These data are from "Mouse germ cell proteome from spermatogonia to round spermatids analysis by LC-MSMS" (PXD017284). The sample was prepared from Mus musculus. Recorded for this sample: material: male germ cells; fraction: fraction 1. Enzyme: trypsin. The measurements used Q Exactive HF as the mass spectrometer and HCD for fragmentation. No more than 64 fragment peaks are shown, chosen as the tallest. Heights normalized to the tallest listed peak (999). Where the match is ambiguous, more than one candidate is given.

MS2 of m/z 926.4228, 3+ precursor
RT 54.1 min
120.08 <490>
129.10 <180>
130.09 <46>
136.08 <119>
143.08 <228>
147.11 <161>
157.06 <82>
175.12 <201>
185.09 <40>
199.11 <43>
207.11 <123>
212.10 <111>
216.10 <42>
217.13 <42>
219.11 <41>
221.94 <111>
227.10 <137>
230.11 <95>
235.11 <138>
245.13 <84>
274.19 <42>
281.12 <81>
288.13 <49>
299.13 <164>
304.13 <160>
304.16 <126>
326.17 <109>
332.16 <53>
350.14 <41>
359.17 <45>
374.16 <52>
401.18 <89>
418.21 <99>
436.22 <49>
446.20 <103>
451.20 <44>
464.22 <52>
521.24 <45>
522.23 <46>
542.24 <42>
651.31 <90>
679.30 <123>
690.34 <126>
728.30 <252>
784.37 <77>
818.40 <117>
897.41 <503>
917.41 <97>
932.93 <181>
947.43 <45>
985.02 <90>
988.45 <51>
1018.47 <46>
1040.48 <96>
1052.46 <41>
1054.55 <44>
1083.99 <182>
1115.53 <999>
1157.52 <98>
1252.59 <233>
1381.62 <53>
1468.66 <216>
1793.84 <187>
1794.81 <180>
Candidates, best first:
1) AASSFFSSQAPEVSEHPAEQGSLEER	99%
PTMs: none
Calculated monoisotopic mass: 2776.2576 Da
Mass error: -4.0 ppm
Intensity explained: 69%
Protein match: Spatacsin (Spg11, Q3UHA3)
Residues: 1733-1758
Ion assignments:
| m/z | ion |
|---|---|
| 120.08 | immonium F |
| 143.08 | b2 |
| 175.12 | y1 |
| 199.11 | internal PE-CO |
| 207.11 | internal SF-CO |
| 212.10 | b3-H2O |
| 216.10 | internal SQ |
| 227.10 | internal PE |
| 230.11 | b3 |
| 235.11 | internal SF |
| 299.13 | b4-H2O |
| 304.16 | y2 |
| 326.17 | internal PEV |
| 374.16 | internal SSQA |
| 436.22 | a5 |
| 446.20 | b5-H2O |
| 464.22 | b5 |
| 542.24 | internal PEVSE |
| 679.30 | internal PEVSEH |
| 690.34 | y6 |
| 784.37 | y14 2+ |
| 818.40 | y7 |
| 897.41 | y16 2+ |
| 932.93 | y17 2+ |
| 947.43 | y8 |
| 988.45 | y18-NH3 2+ |
| 1018.47 | y9 |
| 1040.48 | y19 2+ |
| 1083.99 | y20 2+ |
| 1115.53 | y10 |
| 1157.52 | y21 2+ |
| 1252.59 | y11 |
| 1381.62 | y12 |
| 1468.66 | y13 |
| 1793.84 | y16 |